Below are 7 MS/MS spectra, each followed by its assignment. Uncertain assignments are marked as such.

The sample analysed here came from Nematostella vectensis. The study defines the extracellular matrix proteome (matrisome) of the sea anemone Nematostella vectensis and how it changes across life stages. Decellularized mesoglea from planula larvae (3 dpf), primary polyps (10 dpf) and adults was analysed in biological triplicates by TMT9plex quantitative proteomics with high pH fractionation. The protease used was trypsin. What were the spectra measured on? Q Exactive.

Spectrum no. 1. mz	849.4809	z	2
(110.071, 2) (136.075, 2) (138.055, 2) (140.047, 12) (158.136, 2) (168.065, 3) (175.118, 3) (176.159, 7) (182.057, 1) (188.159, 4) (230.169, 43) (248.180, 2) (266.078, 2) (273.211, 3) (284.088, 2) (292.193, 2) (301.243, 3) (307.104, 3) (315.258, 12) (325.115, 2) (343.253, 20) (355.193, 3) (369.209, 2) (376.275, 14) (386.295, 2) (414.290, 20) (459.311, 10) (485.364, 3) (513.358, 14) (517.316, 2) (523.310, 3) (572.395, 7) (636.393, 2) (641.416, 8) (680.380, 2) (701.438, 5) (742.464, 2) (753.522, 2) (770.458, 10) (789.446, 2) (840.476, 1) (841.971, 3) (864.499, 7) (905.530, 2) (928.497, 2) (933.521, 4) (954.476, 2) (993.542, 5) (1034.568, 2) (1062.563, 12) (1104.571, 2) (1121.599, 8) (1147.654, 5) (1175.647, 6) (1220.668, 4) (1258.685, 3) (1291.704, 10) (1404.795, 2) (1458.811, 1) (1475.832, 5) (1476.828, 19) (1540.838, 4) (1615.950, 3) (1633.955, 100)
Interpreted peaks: y(1) at 376.28; y(2) at 523.31; y(3) at 636.39; y(5) at 928.50; b(1) at 343.25; b(2) at 414.29; b(3) at 513.36; b(4) at 641.42; b(5) at 770.46; b(6) at 933.52; b(7) at 1062.56; b(8) at 1175.65; y(2)-CH4SO at 459.31; y(3)-CH4SO at 572.40; y(4)-CH4SO at 701.44; y(5)-CH4SO at 864.50; y(6)-CH4SO at 993.54; y(7)-CH4SO at 1121.60; y(8)-CH4SO at 1220.67; y(9)-CH4SO at 1291.70; b(9)-CH4SO at 1258.69; a(1) at 315.26; a(2) at 386.30; a(3) at 485.36; a(5) at 742.46; a(6) at 905.53; a(7) at 1034.57; a(8) at 1147.65; p-H2O++ at 840.48; Y immonium at 136.08; whole tag at 230.17
Best candidate: [TMT6plex]-IAVQEYEIM[Oxidation]K[TMT6plex]
ID confidence: 0.99
Alternative assignments: -
Elemental formula: C71[13C]8H130N14[15N]2O22S; Share of listed intensity explained: 54%; Backbone bonds with an ion: 9 of 9; Order not shown by the fragments: none

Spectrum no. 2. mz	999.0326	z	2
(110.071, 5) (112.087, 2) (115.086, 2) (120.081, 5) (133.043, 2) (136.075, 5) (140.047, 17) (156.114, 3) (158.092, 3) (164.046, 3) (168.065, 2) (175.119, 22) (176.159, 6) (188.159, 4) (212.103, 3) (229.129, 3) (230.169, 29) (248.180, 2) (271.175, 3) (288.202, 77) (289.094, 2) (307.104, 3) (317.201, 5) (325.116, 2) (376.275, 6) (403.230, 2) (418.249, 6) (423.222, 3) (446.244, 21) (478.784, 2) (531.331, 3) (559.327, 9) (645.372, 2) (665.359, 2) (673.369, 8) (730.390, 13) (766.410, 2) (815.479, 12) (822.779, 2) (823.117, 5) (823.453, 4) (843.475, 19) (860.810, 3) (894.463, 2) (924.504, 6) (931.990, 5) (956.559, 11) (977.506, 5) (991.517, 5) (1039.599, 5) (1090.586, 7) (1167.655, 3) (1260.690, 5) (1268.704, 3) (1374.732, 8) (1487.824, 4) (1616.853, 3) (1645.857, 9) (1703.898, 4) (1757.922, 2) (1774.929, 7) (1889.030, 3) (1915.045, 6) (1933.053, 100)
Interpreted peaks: y(1) at 175.12; y(2) at 288.20; y(3) at 403.23; y(5) at 665.36; y(6) at 766.41; y(7) at 894.46; b(1) at 317.20; b(2) at 446.24; b(3) at 559.33; b(4) at 673.37; b(5) at 730.39; b(6) at 843.48; b(7) at 956.56; y(1)-NH3 at 158.09; y(2)-NH3 at 271.18; y(8)-CH4SO at 977.51; y(9)-CH4SO at 1090.59; y(11)-CH4SO at 1260.69; y(12)-CH4SO at 1374.73; y(13)-CH4SO at 1487.82; y(14)-CH4SO at 1616.85; b(8)-CH4SO at 1039.60; b(9)-CH4SO at 1167.66; b(10)-CH4SO at 1268.70; b(13)-CH4SO at 1645.86; a(2) at 418.25; a(3) at 531.33; a(4) at 645.37; a(6) at 815.48; R-NH3 immonium at 112.09; Y immonium at 136.08; whole tag at 230.17
Best candidate: [TMT6plex]-SEINGILM[Oxidation]QTYVDLR
ID confidence: 0.99
Alternative assignments: -
Elemental formula: C84[13C]4H146N21[15N]O28S; Share of listed intensity explained: 58%; Backbone bonds with an ion: 13 of 14; Order not shown by the fragments: Y11-V12

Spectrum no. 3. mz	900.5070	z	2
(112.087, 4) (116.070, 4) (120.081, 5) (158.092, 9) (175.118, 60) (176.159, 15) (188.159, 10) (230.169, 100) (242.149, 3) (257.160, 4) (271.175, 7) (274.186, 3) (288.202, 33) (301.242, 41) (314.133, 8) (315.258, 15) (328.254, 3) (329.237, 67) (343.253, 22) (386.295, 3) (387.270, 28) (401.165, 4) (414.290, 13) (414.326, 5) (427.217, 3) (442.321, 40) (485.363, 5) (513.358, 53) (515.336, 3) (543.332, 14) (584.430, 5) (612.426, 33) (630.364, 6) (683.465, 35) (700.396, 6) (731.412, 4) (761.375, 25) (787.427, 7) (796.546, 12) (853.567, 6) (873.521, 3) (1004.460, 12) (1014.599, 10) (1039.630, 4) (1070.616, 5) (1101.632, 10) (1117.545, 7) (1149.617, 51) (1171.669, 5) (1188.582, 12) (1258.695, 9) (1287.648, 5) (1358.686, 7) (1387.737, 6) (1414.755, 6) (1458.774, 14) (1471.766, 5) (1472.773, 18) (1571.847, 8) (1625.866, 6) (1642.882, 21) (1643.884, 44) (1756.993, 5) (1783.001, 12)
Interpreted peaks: y(1) at 175.12; y(2) at 288.20; y(7) at 761.38; y(10) at 1004.46; y(11) at 1117.55; y(12) at 1188.58; y(13) at 1287.65; y(14) at 1358.69; y(15) at 1471.77; b(1) at 329.24; b(2) at 442.32; b(3) at 513.36; b(4) at 612.43; b(5) at 683.47; b(6) at 796.55; b(7) at 853.57; b(9) at 1039.63; y(1)-NH3 at 158.09; y(2)-NH3 at 271.18; a(1) at 301.24; a(2) at 414.33; a(3) at 485.36; a(4) at 584.43; int. AVA at 242.15; R-NH3 immonium at 112.09; whole tag at 230.17
Best candidate: [TMT6plex]-VLAVAIGADADASELR
ID confidence: 0.99
Alternative assignments: -
Elemental formula: C75[13C]4H135N20[15N]O26; Share of listed intensity explained: 59%; Backbone bonds with an ion: 10 of 15; Order not shown by the fragments: A8-D9, A10-E14

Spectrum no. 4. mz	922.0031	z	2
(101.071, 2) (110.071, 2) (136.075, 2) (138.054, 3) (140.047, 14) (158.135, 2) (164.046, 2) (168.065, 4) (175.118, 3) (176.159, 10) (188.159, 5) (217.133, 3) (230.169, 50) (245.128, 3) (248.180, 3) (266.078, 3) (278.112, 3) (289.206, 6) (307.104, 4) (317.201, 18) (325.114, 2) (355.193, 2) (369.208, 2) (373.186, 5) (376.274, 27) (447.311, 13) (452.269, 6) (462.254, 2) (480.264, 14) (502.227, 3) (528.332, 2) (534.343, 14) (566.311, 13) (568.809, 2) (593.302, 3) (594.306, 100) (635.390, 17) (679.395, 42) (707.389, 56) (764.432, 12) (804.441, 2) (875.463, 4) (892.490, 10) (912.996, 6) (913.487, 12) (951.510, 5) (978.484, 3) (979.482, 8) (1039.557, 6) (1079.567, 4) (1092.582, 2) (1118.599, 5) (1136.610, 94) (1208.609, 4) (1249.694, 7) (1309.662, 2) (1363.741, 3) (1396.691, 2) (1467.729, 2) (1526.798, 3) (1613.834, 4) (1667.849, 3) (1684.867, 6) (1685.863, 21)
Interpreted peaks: y(1) at 376.27; y(2) at 447.31; y(3) at 534.34; y(4) at 635.39; y(5) at 764.43; y(6) at 892.49; y(7) at 1039.56; y(8) at 1136.61; y(8)++ at 568.81; y(9) at 1249.69; y(10) at 1363.74; y(11) at 1526.80; b(1) at 317.20; b(2) at 480.26; b(3) at 594.31; b(4) at 707.39; b(5) at 804.44; b(6) at 951.51; b(7) at 1079.57; b(8) at 1208.61; b(9) at 1309.66; b(10) at 1396.69; b(11) at 1467.73; y(6)-NH3 at 875.46; y(8)-H2O at 1118.60; b(2)-H2O at 462.25; a(1) at 289.21; a(2) at 452.27; a(3) at 566.31; a(4) at 679.40; p-H2O++ at 913.00; p-NH3++ at 913.49; int. PF-CO at 217.13; int. PF at 245.13; int. YN at 278.11; int. PFQ at 373.19; int. PFQE at 502.23; Q immonium at 101.07; Y immonium at 136.08; whole tag at 230.17
Best candidate: [TMT6plex]-SYNIPFQETSAK[TMT6plex]
ID confidence: 0.99
Alternative assignments: -
Elemental formula: C78[13C]8H133N17[15N]2O25; Share of listed intensity explained: 84%; Backbone bonds with an ion: 11 of 11; Order not shown by the fragments: none

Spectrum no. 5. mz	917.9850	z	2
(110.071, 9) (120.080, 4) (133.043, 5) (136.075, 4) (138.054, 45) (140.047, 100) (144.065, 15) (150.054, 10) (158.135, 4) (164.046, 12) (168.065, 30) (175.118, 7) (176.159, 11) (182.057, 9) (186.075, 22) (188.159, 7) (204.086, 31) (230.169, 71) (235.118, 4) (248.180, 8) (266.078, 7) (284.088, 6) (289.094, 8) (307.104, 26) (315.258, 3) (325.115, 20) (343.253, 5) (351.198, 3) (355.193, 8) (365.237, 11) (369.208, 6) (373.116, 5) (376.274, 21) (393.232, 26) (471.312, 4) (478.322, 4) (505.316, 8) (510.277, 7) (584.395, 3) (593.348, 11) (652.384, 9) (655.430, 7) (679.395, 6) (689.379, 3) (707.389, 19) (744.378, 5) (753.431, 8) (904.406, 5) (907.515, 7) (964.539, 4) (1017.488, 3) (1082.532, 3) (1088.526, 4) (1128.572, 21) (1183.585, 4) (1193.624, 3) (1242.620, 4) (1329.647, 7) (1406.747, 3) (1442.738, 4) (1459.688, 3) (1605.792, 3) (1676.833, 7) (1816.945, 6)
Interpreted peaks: y(1) at 376.27; y(2) at 505.32; y(3) at 652.38; y(4) at 753.43; y(7) at 1128.57; y(8) at 1242.62; y(9) at 1329.65; y(10) at 1442.74; b(1) at 393.23; b(3) at 593.35; b(4) at 707.39; b(7) at 1082.53; b(8) at 1183.59; b(10) at 1459.69; b(4)-H2O at 689.38; a(1) at 365.24; a(2) at 478.32; a(4) at 679.40; F immonium at 120.08; Y immonium at 136.08; whole tag at 230.17
Best candidate: [TMT6plex]-YLSNPDYTFEK[TMT6plex]
ID confidence: 0.99
Alternative assignments: -
Elemental formula: C80[13C]8H129N15[15N]2O25; Share of listed intensity explained: 34%; Backbone bonds with an ion: 8 of 10; Order not shown by the fragments: P5-Y7

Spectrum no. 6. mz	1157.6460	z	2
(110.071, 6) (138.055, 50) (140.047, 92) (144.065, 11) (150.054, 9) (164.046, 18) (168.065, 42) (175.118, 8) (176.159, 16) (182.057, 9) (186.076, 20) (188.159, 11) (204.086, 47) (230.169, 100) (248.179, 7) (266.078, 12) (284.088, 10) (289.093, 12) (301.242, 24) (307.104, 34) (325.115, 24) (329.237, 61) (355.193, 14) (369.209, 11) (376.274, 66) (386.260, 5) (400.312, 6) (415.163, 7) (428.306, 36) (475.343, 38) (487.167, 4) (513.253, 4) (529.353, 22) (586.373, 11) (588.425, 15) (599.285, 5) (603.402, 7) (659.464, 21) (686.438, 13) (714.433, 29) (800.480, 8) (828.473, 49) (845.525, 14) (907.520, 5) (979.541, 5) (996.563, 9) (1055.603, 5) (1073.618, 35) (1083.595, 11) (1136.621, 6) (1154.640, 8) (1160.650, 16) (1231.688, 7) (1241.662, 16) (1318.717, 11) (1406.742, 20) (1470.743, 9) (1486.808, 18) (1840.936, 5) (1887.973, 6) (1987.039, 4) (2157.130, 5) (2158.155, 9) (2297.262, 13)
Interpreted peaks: y(1) at 376.27; y(2) at 475.34; y(3) at 588.43; y(4) at 659.46; y(6) at 845.53; y(8) at 1073.62; y(9) at 1160.65; y(10) at 1231.69; y(11) at 1318.72; y(13) at 1486.81; b(1) at 329.24; b(2) at 428.31; b(3) at 529.35; b(4) at 586.37; b(5) at 714.43; b(6) at 828.47; b(8) at 996.56; b(9) at 1083.60; b(10) at 1154.64; b(11) at 1241.66; y(8)-H2O at 1055.60; b(7)-H2O at 907.52; b(8)-NH3 at 979.54; b(10)-H2O at 1136.62; a(1) at 301.24; a(2) at 400.31; a(5) at 686.44; a(6) at 800.48; int. PMGE at 415.16; int. PMGEAI at 599.29; whole tag at 230.17
Best candidate: [TMT6plex]-VVTGQNPASASPMGEAIVK[TMT6plex]
ID confidence: 0.99
Alternative assignments: -
Elemental formula: C95[13C]8H174N24[15N]2O31S; Share of listed intensity explained: 55%; Backbone bonds with an ion: 15 of 18; Order not shown by the fragments: P7-A8, P12-M13, G14-E15

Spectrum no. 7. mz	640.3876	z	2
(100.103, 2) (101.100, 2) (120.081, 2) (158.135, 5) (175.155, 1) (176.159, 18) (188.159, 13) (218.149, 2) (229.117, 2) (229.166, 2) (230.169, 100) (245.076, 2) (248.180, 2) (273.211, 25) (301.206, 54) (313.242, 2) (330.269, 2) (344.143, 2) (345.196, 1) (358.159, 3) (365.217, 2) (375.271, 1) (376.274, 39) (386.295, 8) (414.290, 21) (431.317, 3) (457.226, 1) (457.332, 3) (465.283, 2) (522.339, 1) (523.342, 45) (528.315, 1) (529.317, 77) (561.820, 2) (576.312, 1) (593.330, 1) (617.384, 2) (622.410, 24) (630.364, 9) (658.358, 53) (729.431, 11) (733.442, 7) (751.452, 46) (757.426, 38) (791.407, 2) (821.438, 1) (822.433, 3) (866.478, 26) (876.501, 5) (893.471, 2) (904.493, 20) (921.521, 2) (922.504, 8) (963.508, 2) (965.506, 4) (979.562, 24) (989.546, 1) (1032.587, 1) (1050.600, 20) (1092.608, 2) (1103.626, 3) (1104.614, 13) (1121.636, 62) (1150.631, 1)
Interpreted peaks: y(1) at 376.27; b(1) at 345.20; b(5) at 791.41; b(6) at 904.49; a(6) at 876.50; F immonium at 120.08; whole tag at 230.17
Best candidate: [TMT6plex]-DFEAVLK[TMT6plex]
ID confidence: 0.45
Alternative assignments: -